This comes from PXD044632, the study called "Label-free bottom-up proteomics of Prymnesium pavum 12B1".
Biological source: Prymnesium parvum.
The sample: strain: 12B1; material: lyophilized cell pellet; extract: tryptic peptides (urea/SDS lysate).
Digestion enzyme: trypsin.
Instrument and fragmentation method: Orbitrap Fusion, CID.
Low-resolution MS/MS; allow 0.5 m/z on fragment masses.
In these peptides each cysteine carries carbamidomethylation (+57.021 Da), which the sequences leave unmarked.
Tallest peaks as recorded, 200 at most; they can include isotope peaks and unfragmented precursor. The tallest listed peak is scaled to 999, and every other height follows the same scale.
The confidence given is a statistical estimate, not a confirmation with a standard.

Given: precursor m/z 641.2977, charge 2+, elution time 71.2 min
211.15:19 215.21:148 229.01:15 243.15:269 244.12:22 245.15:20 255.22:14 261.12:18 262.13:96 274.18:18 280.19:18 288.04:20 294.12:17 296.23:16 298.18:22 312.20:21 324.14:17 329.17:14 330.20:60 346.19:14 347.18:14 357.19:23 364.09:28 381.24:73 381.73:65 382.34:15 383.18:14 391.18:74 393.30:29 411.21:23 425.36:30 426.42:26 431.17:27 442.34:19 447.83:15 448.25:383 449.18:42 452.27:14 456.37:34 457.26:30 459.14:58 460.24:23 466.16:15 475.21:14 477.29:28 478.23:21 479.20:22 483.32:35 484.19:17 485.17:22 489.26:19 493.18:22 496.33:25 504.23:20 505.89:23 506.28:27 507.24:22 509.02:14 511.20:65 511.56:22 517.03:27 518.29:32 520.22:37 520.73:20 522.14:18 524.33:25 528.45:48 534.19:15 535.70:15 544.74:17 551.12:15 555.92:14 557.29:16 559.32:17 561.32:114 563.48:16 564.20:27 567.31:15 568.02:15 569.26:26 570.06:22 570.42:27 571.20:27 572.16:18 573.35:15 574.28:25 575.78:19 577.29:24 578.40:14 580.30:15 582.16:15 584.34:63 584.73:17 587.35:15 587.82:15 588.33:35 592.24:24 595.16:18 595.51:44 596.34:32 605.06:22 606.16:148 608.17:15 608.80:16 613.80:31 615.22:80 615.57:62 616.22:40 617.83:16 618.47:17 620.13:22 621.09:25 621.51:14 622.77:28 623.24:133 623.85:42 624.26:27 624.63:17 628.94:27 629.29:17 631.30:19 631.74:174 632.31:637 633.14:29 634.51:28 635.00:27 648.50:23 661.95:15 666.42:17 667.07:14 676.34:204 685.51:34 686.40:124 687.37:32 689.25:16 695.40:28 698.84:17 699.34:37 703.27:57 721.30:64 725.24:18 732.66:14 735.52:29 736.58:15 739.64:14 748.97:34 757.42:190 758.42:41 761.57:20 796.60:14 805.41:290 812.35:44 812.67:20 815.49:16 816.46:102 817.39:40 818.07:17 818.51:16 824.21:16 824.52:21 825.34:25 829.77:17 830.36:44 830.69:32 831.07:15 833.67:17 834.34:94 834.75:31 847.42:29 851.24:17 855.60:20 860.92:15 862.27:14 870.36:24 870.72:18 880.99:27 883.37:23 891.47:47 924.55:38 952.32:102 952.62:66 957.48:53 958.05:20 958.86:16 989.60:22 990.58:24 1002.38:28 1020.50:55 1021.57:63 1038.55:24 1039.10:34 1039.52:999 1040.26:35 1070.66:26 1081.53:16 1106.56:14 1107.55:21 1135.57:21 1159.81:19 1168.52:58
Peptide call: IESFEDLGESR (confidence 0.99)
PTMs: none; Chemical formula: C54H84N14O22; Mass error: -5.9 ppm; Intensity explained: 47%; Backbone bonds with an ion: 10 of 10; Protein match: FAD-binding domain-containing protein (AB1Y20_014812, A0AB34IBZ7); Protein's organism: Prymnesium parvum; Observed mass: 1280.581 Da
Peak assignments: 215.21 -> a2, 243.15 -> b2, 262.13 -> y2, 312.20 -> b3-H2O, 330.20 -> b3, 391.18 -> y3, 431.17 -> y4-NH3, 448.25 -> y4, 459.14 -> b4-H2O, 460.24 -> b4-H2O isotope, 477.29 -> b4, 561.32 -> y5, 588.33 -> b5-H2O, 606.16 -> b5, 632.31 -> precursor-H2O 2+, 676.34 -> y6, 703.27 -> b6-H2O, 721.30 -> b6, 805.41 -> y7, 816.46 -> b7-H2O, 817.39 -> b7-H2O isotope, 834.34 -> b7, 891.47 -> b8, 952.32 -> y8, 1020.50 -> b9, 1039.52 -> y9, 1107.55 -> b10, 1168.52 -> y10